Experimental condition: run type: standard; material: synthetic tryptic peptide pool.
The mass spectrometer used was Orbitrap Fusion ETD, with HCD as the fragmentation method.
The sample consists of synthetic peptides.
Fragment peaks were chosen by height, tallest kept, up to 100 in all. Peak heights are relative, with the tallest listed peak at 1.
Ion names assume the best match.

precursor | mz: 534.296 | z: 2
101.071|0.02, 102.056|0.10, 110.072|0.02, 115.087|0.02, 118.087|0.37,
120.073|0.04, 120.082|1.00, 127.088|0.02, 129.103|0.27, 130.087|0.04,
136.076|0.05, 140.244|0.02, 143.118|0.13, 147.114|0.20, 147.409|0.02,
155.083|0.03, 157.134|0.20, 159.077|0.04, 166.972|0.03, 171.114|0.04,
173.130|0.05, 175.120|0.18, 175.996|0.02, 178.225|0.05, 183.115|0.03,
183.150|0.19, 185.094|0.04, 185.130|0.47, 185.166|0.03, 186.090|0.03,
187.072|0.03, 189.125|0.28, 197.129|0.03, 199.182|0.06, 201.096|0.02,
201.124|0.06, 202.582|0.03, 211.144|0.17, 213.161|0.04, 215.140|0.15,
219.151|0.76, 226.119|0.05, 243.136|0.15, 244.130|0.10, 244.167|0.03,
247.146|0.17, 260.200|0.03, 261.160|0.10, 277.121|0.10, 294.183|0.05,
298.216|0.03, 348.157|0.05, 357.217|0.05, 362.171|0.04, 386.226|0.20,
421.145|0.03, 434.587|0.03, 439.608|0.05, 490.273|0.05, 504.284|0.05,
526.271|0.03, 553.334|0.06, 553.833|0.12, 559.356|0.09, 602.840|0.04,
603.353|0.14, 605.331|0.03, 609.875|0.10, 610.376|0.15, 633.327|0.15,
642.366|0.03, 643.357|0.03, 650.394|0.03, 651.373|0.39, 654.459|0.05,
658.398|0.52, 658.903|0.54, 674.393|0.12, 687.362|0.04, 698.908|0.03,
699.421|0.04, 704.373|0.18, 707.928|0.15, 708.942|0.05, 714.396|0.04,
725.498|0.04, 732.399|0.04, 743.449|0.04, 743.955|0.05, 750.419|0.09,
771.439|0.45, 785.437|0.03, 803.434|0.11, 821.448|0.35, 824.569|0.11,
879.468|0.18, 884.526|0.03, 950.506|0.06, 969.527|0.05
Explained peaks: 118.087 is y1, 189.125 is y2, 821.448 is y7, 247.146 is b2, 362.171 is b3, 490.273 is b4, 603.353 is b5, 750.419 is b6, 879.468 is b7, 950.506 is b8, 171.114 is y2-H2O, 803.434 is y7-H2O, 219.151 is a2, 348.157 is internal FEA, 357.217 is internal DKL, 504.284 is internal DKLF, 102.056 is imm E, 120.082 is imm F
Possible peptides: {"FVDKLFEAV": "confident, 99%"}
Mods: none
Calculated monoisotopic mass: 1066.5699 Da
Intensity explained: 34%
Backbone bonds with an ion: 7 of 8
Measured neutral mass: 1066.577 Da
Specificity: one end was not made by the enzyme
Order not fixed by the main ion series: F1-V2